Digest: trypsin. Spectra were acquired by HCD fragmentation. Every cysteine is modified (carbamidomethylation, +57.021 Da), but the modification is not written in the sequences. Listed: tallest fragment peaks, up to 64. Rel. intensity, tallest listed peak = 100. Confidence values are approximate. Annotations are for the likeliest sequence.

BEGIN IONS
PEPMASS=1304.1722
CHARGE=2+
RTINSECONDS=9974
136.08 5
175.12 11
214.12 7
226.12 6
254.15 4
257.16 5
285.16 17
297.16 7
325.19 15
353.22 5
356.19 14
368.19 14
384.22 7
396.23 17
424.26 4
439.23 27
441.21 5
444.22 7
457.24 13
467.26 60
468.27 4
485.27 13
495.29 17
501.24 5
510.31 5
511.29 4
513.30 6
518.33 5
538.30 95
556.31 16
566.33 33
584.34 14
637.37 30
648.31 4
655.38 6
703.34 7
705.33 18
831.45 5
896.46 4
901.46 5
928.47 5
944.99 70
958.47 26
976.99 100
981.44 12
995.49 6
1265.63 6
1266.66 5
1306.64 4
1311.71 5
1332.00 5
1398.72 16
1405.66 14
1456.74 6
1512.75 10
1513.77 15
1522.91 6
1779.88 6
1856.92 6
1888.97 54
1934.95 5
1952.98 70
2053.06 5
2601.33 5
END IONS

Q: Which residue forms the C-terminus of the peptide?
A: Arginine, i.e. R.

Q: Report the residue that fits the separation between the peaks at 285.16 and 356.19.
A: Gap: 71.03 | Match: alanine (A) | Residue mass: 71.04

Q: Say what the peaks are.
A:
175.12  y1 +R
444.22  y4 +PGD
501.24  y5 +G
648.31  y6 +F
705.33  y7 +G
901.46  y9 +PV
958.47  y10 +G
1398.72  y14
1512.75  y16 +GG
928.47  y19²⁺ +PM[Oxidation]V
1952.98  y20 +P
976.99  y20²⁺
214.12  b3 +AAA
285.16  b4 +A
356.19  b5 +A
457.24  b6 +T
556.31  b7 +V
655.38  b8 +V
1888.97  y20-CH4SO
1934.95  y20-H2O
944.99  y20-CH4SO²⁺
439.23  b6-H2O
538.30  b7-H2O
637.37  b8-H2O
257.16  a4
254.15  int(VGP)
353.22  int(VGPV)
441.21  int(VPPM[Oxidation])
1513.77  y16 iso1

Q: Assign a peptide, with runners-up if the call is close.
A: AAAAATVVPPM[Oxidation]VGGPPFVGPVGFGPGDR
Confidence: 99%
Other possibilities: n/a

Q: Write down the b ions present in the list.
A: b3, b4, b5, b6, b7 and b8.